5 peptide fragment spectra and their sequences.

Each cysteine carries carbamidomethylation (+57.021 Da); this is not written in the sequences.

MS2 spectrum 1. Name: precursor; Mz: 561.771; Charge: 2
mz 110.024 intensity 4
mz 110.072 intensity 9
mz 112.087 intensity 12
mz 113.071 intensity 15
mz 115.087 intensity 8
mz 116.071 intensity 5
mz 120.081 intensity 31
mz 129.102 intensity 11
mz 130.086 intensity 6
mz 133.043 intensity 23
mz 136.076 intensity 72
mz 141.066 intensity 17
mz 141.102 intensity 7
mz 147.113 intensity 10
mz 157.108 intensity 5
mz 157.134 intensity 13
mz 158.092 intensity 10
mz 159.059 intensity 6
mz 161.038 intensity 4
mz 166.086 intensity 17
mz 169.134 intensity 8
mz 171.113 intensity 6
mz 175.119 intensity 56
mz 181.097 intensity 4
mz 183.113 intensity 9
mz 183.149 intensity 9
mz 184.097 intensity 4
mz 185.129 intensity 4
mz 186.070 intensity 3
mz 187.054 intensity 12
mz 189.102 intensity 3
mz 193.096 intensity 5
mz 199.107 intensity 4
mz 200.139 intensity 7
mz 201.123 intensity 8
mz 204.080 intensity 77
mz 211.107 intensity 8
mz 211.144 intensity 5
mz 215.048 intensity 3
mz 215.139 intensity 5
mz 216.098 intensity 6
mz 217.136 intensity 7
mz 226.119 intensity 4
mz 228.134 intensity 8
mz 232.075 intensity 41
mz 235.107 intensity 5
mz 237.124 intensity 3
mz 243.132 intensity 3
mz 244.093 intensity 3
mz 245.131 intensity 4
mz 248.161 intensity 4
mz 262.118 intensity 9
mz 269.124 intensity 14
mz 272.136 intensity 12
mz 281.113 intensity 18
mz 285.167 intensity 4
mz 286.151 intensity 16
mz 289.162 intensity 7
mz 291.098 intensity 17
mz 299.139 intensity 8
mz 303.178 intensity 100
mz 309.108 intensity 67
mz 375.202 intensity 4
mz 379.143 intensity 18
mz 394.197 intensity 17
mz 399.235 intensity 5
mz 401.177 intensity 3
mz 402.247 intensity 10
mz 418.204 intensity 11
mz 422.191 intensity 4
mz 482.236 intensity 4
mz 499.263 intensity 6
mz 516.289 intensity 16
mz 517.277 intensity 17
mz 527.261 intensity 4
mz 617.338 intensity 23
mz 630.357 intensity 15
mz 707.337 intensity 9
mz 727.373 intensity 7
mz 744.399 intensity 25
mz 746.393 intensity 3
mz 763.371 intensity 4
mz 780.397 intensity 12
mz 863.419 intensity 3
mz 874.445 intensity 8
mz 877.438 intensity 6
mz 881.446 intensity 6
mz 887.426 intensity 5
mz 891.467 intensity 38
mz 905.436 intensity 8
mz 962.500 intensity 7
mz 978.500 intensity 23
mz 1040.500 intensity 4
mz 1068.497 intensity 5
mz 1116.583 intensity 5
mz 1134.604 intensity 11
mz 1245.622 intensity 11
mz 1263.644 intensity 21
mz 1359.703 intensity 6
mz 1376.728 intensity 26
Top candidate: CAFNLVDQR (prob. 0.99)
Assignments:
* 175.119 = y1+
* 303.178 = y2+
* 418.204 = y3+
* 517.277 = y4+
* 630.357 = y5+
* 744.399 = y6+
* 891.467 = y7+
* 962.500 = y8+
* 232.075 = b2+
* 379.143 = b3+
* 157.108 = y1-H2O+
* 158.092 = y1-NH3+
* 285.167 = y2-H2O+
* 286.151 = y2-NH3+
* 401.177 = y3-NH3+
* 499.263 = y4-H2O+
* 727.373 = y6-NH3+
* 874.445 = y7-NH3+
* 133.043 = a1+
* 204.080 = a2+
* 375.202 = int FNL
* 112.087 = imm. R-NH3
* 120.081 = imm. F

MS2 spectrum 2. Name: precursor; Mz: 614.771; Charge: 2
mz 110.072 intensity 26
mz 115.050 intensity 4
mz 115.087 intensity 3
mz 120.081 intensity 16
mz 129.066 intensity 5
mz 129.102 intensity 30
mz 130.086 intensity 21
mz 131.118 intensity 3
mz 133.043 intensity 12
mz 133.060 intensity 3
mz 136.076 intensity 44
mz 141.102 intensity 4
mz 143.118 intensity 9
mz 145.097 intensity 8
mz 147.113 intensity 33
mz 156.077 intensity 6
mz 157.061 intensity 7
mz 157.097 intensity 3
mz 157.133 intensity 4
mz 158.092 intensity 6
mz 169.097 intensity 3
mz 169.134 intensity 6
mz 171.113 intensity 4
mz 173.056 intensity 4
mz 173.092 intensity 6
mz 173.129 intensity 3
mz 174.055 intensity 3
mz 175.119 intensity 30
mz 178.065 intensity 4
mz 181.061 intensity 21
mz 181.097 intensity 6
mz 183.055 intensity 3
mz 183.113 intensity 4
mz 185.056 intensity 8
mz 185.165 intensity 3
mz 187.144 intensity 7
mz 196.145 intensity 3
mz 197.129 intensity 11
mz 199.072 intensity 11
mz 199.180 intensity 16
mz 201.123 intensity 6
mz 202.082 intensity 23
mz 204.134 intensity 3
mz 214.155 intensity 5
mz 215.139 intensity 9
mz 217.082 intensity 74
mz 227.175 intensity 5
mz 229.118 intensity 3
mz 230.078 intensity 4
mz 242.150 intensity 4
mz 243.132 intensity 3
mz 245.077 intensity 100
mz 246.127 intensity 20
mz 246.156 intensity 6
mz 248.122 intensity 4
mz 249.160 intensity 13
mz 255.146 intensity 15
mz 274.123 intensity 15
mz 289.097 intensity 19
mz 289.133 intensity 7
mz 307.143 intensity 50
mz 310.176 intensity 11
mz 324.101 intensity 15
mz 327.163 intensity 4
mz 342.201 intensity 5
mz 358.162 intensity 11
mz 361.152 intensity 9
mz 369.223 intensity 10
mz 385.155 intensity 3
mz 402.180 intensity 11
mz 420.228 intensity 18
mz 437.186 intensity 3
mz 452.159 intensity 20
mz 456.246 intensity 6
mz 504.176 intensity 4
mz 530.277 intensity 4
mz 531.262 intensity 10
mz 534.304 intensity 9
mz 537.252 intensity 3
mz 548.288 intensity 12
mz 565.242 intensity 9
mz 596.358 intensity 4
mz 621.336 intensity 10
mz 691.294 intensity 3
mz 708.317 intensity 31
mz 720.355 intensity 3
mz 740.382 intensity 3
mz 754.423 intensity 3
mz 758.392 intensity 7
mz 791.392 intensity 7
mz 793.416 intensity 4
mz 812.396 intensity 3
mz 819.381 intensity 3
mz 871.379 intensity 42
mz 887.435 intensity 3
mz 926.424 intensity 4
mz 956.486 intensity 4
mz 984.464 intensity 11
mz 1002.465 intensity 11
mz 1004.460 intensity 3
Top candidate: DEIYCQICK (prob. 0.99)
Assignments:
* 147.113 = y1+
* 307.143 = y2+
* 420.228 = y3+
* 548.288 = y4+
* 708.317 = y5+
* 871.379 = y6+
* 984.464 = y7+
* 245.077 = b2+
* 358.162 = b3+
* 129.102 = y1-H2O+
* 130.086 = y1-NH3+
* 289.133 = y2-H2O+
* 530.277 = y4-H2O+
* 531.262 = y4-NH3+
* 691.294 = y5-NH3+
* 217.082 = a2+
* 214.155 = int QI-CO
* 215.139 = int EI-CO
* 242.150 = int QI
* 243.132 = int EI
* 246.127 = int IC-CO
* 274.123 = int IC
* 289.097 = int CQ
* 324.101 = int YC
* 402.180 = int CQI
* 437.186 = int IYC
* 452.159 = int YCQ
* 565.242 = int IYCQ
* 133.043 = imm. C(cam)
* 136.076 = imm. Y

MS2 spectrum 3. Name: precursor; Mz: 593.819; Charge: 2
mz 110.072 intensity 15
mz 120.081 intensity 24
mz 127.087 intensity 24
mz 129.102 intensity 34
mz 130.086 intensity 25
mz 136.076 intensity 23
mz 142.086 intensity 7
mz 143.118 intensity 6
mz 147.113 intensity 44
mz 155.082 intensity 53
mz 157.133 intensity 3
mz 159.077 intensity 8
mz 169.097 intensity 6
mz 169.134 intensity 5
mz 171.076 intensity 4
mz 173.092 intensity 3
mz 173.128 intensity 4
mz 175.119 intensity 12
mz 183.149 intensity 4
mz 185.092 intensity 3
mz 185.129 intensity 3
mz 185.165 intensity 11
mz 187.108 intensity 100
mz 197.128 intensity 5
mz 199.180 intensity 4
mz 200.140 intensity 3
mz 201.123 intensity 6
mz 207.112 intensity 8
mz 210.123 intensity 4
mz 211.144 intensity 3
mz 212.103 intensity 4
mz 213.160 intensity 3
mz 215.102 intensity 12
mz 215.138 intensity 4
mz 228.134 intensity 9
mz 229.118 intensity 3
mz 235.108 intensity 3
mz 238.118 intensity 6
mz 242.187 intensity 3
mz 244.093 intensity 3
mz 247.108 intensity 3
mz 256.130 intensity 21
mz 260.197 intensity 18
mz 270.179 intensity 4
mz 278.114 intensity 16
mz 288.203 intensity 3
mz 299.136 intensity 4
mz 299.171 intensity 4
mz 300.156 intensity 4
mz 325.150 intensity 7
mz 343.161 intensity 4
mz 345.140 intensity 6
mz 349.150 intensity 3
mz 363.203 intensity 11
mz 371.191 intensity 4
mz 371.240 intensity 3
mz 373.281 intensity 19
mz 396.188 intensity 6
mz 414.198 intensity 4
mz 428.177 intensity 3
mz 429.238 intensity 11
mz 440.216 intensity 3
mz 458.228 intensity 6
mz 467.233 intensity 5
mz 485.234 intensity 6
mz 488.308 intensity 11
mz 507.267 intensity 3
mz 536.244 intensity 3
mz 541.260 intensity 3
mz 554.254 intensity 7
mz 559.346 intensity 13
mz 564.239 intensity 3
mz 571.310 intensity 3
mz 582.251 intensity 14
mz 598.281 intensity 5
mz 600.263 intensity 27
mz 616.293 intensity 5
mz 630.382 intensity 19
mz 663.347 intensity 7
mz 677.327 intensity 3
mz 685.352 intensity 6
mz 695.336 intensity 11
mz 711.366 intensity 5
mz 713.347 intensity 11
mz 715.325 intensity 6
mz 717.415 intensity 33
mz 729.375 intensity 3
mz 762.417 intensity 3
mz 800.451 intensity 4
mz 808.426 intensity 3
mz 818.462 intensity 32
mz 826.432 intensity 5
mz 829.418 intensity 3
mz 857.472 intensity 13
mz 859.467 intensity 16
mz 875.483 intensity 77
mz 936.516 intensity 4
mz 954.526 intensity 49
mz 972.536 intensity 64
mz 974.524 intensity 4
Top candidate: DVPGTSAADLLK (prob. 0.99)
Assignments:
* 147.113 = y1+
* 260.197 = y2+
* 373.281 = y3+
* 488.308 = y4+
* 559.346 = y5+
* 630.382 = y6+
* 717.415 = y7+
* 818.462 = y8+
* 875.483 = y9+
* 972.536 = y10+
* 215.102 = b2+
* 129.102 = y1-H2O+
* 130.086 = y1-NH3+
* 242.187 = y2-H2O+
* 800.451 = y8-H2O+
* 857.472 = y9-H2O+
* 429.238 = y9-H2O++
* 954.526 = y10-H2O+
* 187.108 = a2+
* 127.087 = int PG-CO
* 155.082 = int PG
* 159.077 = int GT
* 169.134 = int VP-CO
* 197.128 = int VP
* 201.123 = int DL-CO
* 229.118 = int DL
* 238.118 = int PGT-H2O
* 256.130 = int PGT
* 300.156 = int ADL
* 343.161 = int PGTS
* 345.140 = int SAAD
* 371.191 = int AADL
* 414.198 = int PGTSA
* 485.234 = int PGTSAA

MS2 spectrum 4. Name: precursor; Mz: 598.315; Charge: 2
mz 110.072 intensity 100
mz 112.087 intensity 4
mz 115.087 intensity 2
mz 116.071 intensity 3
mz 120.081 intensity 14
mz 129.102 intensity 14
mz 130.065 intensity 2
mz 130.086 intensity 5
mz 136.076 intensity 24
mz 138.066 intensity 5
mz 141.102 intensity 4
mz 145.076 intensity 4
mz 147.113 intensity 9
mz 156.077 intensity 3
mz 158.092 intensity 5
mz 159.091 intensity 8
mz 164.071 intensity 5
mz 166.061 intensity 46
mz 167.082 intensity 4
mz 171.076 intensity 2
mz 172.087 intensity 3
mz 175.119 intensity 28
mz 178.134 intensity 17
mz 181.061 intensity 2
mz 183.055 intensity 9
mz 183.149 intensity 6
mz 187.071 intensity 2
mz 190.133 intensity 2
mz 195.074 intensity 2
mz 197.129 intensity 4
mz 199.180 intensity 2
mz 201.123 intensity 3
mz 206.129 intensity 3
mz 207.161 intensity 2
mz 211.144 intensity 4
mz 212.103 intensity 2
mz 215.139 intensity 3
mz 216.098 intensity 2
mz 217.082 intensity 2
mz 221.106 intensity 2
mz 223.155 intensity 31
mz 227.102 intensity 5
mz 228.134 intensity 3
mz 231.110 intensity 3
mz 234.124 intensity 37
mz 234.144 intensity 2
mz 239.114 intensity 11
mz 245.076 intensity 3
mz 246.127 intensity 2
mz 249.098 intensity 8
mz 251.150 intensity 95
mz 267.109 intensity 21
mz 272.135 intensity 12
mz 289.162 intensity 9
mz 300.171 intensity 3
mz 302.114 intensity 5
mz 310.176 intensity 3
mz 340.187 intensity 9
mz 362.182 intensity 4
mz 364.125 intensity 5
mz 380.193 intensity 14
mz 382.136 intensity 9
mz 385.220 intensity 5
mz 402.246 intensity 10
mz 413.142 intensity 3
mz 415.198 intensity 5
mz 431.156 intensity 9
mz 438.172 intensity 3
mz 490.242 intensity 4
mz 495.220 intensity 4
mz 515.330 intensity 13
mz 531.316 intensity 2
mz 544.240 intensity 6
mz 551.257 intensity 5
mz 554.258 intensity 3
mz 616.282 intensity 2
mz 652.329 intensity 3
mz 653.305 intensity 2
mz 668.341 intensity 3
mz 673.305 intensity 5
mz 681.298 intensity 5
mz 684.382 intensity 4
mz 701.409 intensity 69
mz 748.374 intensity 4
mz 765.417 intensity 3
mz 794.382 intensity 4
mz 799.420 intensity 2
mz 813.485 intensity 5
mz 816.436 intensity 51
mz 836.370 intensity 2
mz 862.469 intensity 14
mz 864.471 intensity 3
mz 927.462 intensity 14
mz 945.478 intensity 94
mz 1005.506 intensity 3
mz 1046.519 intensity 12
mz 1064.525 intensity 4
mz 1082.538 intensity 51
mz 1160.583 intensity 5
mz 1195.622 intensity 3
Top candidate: LHEDWLINR (prob. 0.99)
Assignments:
* 175.119 = y1+
* 289.162 = y2+
* 402.246 = y3+
* 515.330 = y4+
* 701.409 = y5+
* 816.436 = y6+
* 945.478 = y7+
* 1082.538 = y8+
* 251.150 = b2+
* 380.193 = b3+
* 495.220 = b4+
* 681.298 = b5+
* 794.382 = b6+
* 158.092 = y1-NH3+
* 272.135 = y2-NH3+
* 385.220 = y3-NH3+
* 684.382 = y5-NH3+
* 927.462 = y7-H2O+
* 1064.525 = y8-H2O+
* 362.182 = b3-H2O+
* 223.155 = a2+
* 653.305 = a5+
* 1195.622 = precursor+
* 217.082 = int ED-CO
* 228.134 = int IN
* 239.114 = int HE-CO
* 245.076 = int ED
* 249.098 = int HE-H2O
* 267.109 = int HE
* 300.171 = int WL
* 302.114 = int DW
* 364.125 = int HED-H2O
* 382.136 = int HED
* 415.198 = int DWL
* 431.156 = int EDW
* 544.240 = int EDWL
* 110.072 = imm. H
* 112.087 = imm. R-NH3
* 159.091 = imm. W

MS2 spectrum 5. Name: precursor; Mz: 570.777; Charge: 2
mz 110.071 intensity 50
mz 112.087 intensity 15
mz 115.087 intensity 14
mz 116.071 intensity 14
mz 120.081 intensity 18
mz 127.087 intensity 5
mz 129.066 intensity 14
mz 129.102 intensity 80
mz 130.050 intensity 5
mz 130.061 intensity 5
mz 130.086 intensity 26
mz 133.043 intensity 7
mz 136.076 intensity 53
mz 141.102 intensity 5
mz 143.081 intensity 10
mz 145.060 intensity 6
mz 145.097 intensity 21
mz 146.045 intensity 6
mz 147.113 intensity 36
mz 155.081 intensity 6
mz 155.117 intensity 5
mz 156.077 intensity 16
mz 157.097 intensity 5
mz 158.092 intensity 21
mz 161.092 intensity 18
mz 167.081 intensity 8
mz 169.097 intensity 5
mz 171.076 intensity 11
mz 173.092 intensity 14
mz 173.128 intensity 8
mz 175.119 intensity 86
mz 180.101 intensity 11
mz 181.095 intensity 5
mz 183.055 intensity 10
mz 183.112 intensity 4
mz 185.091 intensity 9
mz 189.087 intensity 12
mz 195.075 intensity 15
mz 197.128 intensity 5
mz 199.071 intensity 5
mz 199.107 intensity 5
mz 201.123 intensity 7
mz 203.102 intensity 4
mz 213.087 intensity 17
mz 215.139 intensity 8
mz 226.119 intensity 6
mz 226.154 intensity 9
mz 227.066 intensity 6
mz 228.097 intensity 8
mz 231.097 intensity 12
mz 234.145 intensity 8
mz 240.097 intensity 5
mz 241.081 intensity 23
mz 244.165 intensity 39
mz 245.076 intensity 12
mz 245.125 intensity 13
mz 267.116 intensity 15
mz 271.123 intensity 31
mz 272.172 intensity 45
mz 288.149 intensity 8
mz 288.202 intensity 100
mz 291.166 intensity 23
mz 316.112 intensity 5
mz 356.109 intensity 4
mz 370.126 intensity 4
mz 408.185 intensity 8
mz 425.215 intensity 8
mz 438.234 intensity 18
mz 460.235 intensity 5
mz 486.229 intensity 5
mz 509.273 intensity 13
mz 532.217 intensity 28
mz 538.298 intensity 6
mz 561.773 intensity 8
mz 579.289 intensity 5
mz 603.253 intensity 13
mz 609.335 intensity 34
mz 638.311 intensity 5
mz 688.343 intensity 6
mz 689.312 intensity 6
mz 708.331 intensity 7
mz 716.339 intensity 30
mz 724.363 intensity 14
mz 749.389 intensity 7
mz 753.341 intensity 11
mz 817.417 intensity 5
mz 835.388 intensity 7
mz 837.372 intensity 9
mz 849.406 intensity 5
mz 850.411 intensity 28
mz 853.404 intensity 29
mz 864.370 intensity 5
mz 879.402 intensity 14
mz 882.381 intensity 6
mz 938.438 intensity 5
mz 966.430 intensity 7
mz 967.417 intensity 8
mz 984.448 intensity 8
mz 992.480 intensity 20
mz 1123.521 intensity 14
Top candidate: MREDALYSR (prob. 0.99)
Assignments:
* 175.119 = y1+
* 425.215 = y3+
* 538.298 = y4+
* 609.335 = y5+
* 724.363 = y6+
* 853.404 = y7+
* 288.149 = b2+
* 532.217 = b4+
* 603.253 = b5+
* 716.339 = b6+
* 879.402 = b7+
* 966.430 = b8+
* 158.092 = y1-NH3+
* 245.125 = y2-NH3+
* 408.185 = y3-NH3+
* 835.388 = y7-H2O+
* 992.480 = y8-NH3+
* 271.123 = b2-NH3+
* 688.343 = a6+
* 938.438 = a8+
* 561.773 = precursor-H2O++
* 316.112 = int EDA
* 112.087 = imm. R-NH3
* 136.076 = imm. Y

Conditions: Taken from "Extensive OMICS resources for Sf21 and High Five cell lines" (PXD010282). Species listed for the study: Spodoptera frugiperda and Trichoplusia ni. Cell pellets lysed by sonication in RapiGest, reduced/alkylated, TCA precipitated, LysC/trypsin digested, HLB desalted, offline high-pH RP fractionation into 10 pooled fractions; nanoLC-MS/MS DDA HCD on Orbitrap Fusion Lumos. Proteins were proteolysed with trypsin. Peaks come from MaxQuant's processed lists, in which most multiply charged fragments are given as 1+.